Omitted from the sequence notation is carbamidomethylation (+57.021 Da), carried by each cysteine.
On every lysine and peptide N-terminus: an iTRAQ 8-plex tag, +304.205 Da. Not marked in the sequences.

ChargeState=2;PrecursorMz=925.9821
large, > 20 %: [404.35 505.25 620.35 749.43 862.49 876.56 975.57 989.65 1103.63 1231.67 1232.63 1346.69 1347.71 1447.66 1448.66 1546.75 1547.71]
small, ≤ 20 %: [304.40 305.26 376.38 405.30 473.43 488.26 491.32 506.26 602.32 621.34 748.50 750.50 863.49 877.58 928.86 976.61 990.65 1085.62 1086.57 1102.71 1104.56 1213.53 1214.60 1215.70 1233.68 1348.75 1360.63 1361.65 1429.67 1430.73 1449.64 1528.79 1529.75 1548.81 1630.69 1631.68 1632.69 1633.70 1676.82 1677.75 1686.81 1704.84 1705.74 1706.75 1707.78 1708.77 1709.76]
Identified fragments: 505.25 y4, 620.35 y5, 749.43 y6, 862.49 y7, 975.57 y8, 1103.63 y9, 1231.67 y10, 1360.63 y11, 1447.66 y12, 404.35 b1, 491.32 b2, 748.50 b4, 876.56 b5, 989.65 b6, 1102.71 b7, 1346.69 b9, 1676.82 b12, 1086.57 y9-NH3, 1429.67 y12-H2O, 1430.73 y12-NH3, 473.43 b2-H2O, 1546.75 b11-NH3, 376.38 a1, 1214.60 y10-NH3 or b8-NH3, 405.30 b1 13C, 506.26 y4 13C, 621.34 y5 13C, 750.50 y6 13C, 863.49 y7 13C, 877.58 b5 13C, 976.61 y8 13C, 990.65 b6 13C, 1104.56 y9 13C, 1232.63 y10 13C, 1347.71 b9 13C, 1361.65 y11 13C, 1448.66 y12 13C, 1547.71 b11-NH3 13C, 1677.75 b12 13C
Call: VSEQQLLEDCGIR
Confidence in the match: 99%
Competing matches: -
Elemental formula: C70[13C]7H131N22[15N]O27S | Calculated monoisotopic mass: 1849.9511 Da | Intensity explained: 85% | Protein match: NAD(+) hydrolase SARM1 (Sarm1, D3ZUM2) | Protein positions: 518-530 | Measured neutral mass: 1849.950 Da | Stretches of unproven order: C10-I12

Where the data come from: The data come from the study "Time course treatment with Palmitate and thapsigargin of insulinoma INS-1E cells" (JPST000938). The origin of the sample is Rattus rattus. Proteins were cut into peptides with trypsin. Spectra were recorded on LTQ Orbitrap Velos using CID fragmentation. Fragment masses are of low resolution, good to about 0.5 m/z.